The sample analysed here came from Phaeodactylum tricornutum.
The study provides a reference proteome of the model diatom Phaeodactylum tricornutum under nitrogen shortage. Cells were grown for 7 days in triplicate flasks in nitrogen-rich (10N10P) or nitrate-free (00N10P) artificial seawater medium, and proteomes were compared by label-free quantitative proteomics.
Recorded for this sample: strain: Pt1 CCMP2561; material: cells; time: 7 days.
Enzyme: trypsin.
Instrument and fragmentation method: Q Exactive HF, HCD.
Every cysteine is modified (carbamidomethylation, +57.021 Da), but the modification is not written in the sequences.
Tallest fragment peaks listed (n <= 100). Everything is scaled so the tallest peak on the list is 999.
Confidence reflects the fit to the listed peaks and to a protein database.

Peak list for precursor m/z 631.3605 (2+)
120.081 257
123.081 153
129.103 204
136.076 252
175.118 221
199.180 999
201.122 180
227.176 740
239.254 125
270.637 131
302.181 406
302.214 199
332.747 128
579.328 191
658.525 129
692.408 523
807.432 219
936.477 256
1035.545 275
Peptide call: LLVEDLYQIR
Chance of being right: 0.99
Modifications: none; Monoisotopic mass: 1260.7078 Da; Explained intensity: 66%; Bond coverage: 6 of 9; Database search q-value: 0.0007; Protein's organism: Phaeodactylum tricornutum
Matched peaks: y1 = 175.12 | y4 = 579.33 | y5 = 692.41 | y6 = 807.43 | y7 = 936.48 | y8 = 1035.55 | b2 = 227.18 | a2 = 199.18 | imm(Y) = 136.08